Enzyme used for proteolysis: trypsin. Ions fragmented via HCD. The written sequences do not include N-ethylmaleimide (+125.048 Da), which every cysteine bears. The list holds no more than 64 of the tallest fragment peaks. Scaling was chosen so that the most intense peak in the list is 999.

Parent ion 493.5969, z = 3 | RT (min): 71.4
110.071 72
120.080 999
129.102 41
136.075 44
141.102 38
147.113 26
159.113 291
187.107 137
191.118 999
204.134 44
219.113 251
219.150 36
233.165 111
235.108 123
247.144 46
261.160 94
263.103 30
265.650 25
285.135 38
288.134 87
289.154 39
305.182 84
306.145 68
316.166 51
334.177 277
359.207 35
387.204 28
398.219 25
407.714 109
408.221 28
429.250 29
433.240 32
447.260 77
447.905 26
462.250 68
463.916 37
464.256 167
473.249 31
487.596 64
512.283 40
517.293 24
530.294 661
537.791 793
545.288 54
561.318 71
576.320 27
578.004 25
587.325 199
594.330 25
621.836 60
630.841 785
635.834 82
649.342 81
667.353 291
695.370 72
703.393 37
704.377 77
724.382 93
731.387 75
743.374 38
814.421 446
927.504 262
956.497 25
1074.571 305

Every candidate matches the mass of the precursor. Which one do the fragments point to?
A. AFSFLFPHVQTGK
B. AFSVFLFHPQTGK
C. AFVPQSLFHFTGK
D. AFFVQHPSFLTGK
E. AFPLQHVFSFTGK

Answer: B
b and y ions matched to peaks: 9 for A, 19 for B, 6 for C, 6 for D and 8 for E.

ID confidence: 99%
Ions assigned:
191.118: a2
120.080: immonium F
537.791: y9++
630.841: y11++
530.294: y5
814.421: y7
1074.571: y9
667.353: y6
334.177: y6++
927.504: y8
219.113: b2
587.325: y10++
464.256: y8++
187.107: y2-NH3
235.108: int(FS)
233.165: int(FL-CO)
407.714: y7++
261.160: int(FL)
288.134: b3-H2O
305.182: y3
649.342: y6-H2O
704.377: y12++
447.260: int(SVFL)
110.071: immonium H
695.370: y12-H2O++
306.145: b3
487.596: p-H2O+++
621.836: y11-H2O++
545.288: int(FLFH)
247.144: int(VF)
204.134: y2
129.102: y1-H2O
512.283: y5-H2O
285.135: int(FH)
219.150: int(VF-CO)
433.240: y4
387.204: b4-H2O
147.113: y1
265.650: y5++
398.219: int(LFH)